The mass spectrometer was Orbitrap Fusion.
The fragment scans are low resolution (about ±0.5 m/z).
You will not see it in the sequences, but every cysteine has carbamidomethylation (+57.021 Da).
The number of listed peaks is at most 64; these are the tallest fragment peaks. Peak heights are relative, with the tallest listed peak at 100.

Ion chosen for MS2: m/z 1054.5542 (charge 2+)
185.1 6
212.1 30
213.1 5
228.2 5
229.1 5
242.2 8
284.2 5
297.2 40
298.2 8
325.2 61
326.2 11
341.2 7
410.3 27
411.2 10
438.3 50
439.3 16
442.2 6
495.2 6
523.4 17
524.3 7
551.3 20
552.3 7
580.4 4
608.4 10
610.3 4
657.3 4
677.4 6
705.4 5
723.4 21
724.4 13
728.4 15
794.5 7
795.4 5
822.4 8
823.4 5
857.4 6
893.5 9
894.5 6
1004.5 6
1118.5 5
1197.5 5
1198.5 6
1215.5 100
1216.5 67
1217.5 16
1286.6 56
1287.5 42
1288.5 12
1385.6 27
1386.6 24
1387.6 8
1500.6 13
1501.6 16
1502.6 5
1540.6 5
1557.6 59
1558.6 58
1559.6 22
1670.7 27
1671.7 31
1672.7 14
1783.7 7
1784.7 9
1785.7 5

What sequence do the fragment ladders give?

Charge 2+ and m/z 1054.5542 put the neutral mass of the precursor at 2107.094 Da.

Take water plus a proton (19.018) as the start and read the y series from the C-terminus:
y? 185.1: +166.1 = an open gap
y? 242.2: +57.1 = G
y? 341.2: +99.0 = V
y? 442.2: +101.0 = T
y? 657.3: +215.1 = a mass that would fit K/Q + S, or N + T
y? 728.4: +71.1 = A
y? 857.4: +129.0 = E
y? 1004.5: +147.1 = F
y? 1118.5: +114.0 = N
y? 1215.5: +97.0 = P
y? 1286.6: +71.1 = A
y? 1385.6: +99.0 = V
y? 1500.6: +115.0 = D
y? 1557.6: +57.0 = G
y? 1670.7: +113.1 = L/I
y? 1783.7: +113.0 = L/I
From the final y ion to the whole peptide (MH+): 324.4 = an open gap

b ladder, read from the N-terminal end, beginning with a proton (1.007):
b? 212.1: +211.1 = a mass that would fit N + P
b? 325.2: +113.1 = L/I
b? 438.3: +113.1 = L/I
b? 551.3: +113.0 = L/I
b? 723.4: +172.1 = a mass that would fit A + T, or D + G
b? 822.4: +99.0 = V
b? 893.5: +71.1 = A

These singly charged ions give only part of the sequence: [gap 211.1]LLLGDVAPNFEA[gap 215.1]TVG[gap 166.1]. Leu and Ile weigh the same, so both are written L.

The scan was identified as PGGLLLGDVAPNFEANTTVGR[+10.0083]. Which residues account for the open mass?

The gap of 211.1 is PGG, calculated 211.096.
The gap of 215.1 is NT, calculated 215.091.
The gap of 166.1 is R[+10.0083], calculated 166.109.
Whole peptide: calculated 2107.094 Da, measured 2107.094.

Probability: 99%
Fragment annotation:
* 185.1 = y1
* 242.2 = y2
* 341.2 = y3
* 442.2 = y4
* 657.3 = y6
* 728.4 = y7
* 857.4 = y8
* 1004.5 = y9
* 1118.5 = y10
* 1215.5 = y11
* 1286.6 = y12
* 1385.6 = y13
* 1500.6 = y14
* 1557.6 = y15
* 1670.7 = y16
* 1783.7 = y17
* 212.1 = b3
* 325.2 = b4
* 438.3 = b5
* 551.3 = b6
* 723.4 = b8
* 822.4 = b9
* 893.5 = b10
* 1197.5 = y11-H2O
* 1198.5 = y11-NH3
* 1540.6 = y15-NH3
* 705.4 = b8-H2O
* 297.2 = a4
* 410.3 = a5
* 523.4 = a6
* 580.4 = a7
* 794.5 = a9
* 608.4 = b7 or y11++
* 439.3 = b5 isotope
* 552.3 = b6 isotope
* 724.4 = b8 isotope
* 823.4 = b9 isotope
* 894.5 = b10 isotope
* 1216.5 = y11 isotope
* 1287.5 = y12 isotope
* 1386.6 = y13 isotope
* 1558.6 = y15 isotope
* 1671.7 = y16 isotope
* 1784.7 = y17 isotope